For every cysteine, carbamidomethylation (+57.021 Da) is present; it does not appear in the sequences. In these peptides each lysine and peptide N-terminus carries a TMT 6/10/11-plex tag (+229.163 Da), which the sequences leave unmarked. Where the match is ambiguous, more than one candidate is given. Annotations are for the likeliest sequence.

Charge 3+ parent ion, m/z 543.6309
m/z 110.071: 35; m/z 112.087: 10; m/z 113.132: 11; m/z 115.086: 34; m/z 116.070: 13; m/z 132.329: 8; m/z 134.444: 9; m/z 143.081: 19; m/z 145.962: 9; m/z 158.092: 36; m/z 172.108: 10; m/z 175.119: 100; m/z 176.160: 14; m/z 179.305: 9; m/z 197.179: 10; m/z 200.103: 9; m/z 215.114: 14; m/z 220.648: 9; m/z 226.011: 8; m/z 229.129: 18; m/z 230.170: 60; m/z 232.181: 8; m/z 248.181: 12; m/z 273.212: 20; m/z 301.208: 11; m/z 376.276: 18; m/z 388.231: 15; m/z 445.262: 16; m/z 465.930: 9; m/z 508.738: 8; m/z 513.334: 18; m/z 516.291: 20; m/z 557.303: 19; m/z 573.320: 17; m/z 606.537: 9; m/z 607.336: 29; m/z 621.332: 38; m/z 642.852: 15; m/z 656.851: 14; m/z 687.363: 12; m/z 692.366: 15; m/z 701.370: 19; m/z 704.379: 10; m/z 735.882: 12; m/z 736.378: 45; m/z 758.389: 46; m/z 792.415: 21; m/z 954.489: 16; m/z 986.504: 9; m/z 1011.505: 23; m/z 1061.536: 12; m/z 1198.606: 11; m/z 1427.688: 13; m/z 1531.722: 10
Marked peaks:
y1 +R 175.119
y4 +AAA 388.231
y5 +Q 516.291
y8 +GGA 701.370
y9 +G 758.389
b1 +A 301.208
b3 +GS 445.262
b4 +Q 573.320
b6 +GG 687.363
b11++ 557.303
b12++ +Q 621.332
b13++ +A 656.851
b14++ +A 692.366
y1-NH3 158.092
y2-NH3 229.129
a1 273.212
internal AA-CO 115.086
internal AA 143.081
internal AQ-CO 172.108
internal AQ 200.103
R-NH3 immonium 112.087
intact tag 230.170
Assignment: AGSQGGR(me2)GGGAQAAAR
Confidence: strong
Formula: C62[13C]4H114N25[15N]O22 | Precursor mass error: +0.2 ppm | Intensity explained: 55% | Cleavages seen: 11 of 15 | Species: Homo sapiens | Residues the ladder does not order: G2-S3, G9-A11

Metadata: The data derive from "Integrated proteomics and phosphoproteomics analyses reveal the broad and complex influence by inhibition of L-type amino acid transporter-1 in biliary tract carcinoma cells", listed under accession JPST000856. This sample is of Homo sapiens origin. Digest: trypsin. Mass spectrometer used: Q Exactive.